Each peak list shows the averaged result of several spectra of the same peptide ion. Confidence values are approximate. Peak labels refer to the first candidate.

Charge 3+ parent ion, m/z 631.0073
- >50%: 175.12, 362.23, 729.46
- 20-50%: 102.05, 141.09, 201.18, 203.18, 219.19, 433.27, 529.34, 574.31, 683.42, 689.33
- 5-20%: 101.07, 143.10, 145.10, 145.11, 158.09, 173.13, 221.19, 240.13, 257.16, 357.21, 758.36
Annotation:
175.12 → y1
529.34 → y5
729.46 → y7
362.23 → b1
574.31 → b3
689.33 → b4
158.09 → y1-NH3
257.16 → y2-NH3
758.36 → b5-H2O
357.21 → internal GTVV
102.05 → Imm-E
ID: (+304.21)-GPDDSEGTVVTGVVVR, probability 0.90
Modifications: an iTRAQ 8-plex tag on the N-terminus
Chemical formula: C73[13C]7H135N22[15N]O29
Monoisotopic mass: 1890.0001 Da
Intensity explained: 61%
Source protein: Glutathione gamma-glutamylcysteinyltransferase 1 (PCS1, Q9S7Z3)
Protein positions: 369-384
Species: Arabidopsis thaliana
Stretches of unproven order: P2-D3, S5-V9, V10-T11, G12-V15

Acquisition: The sample derives from Arabidopsis thaliana. Tandem mass spectra were obtained by HCD.